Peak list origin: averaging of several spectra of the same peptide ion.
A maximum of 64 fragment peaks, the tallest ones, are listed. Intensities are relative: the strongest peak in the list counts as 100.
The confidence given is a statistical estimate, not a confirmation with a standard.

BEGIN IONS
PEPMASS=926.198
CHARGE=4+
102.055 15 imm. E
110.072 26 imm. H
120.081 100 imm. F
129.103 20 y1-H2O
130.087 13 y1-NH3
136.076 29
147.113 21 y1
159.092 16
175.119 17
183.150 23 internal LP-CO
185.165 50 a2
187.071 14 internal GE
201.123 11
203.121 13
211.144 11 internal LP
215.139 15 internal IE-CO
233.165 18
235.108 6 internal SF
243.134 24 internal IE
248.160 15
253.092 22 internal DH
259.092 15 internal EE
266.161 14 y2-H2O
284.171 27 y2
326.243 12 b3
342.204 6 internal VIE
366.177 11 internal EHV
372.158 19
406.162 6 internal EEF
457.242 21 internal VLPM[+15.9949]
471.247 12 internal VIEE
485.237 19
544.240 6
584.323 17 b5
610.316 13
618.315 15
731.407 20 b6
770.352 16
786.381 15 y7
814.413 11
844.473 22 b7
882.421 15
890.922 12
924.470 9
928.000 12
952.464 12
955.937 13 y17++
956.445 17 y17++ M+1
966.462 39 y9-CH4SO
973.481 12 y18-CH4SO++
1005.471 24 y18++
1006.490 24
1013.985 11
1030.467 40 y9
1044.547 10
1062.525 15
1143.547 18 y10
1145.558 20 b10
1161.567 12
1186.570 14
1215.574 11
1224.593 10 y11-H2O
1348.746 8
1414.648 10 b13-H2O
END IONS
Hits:
1) IVIEEFLDGEEASFIVMVDGEHVLPM[+15.9949]ATSQDHK, probability 0.90
Modifications: oxidation on M26 | Chemical formula: C163H253N39O55S2 | Share of listed intensity explained: 67% | Backbone bonds with an ion: 12 of 32 | Protein's organism: Escherichia coli | Stretches of unproven order: I1-I3, D8-E10, E11-I15, M17-V23, P25-M26, A27-D31

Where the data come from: Organism(s): Escherichia coli. The data were collected using HCD fragmentation.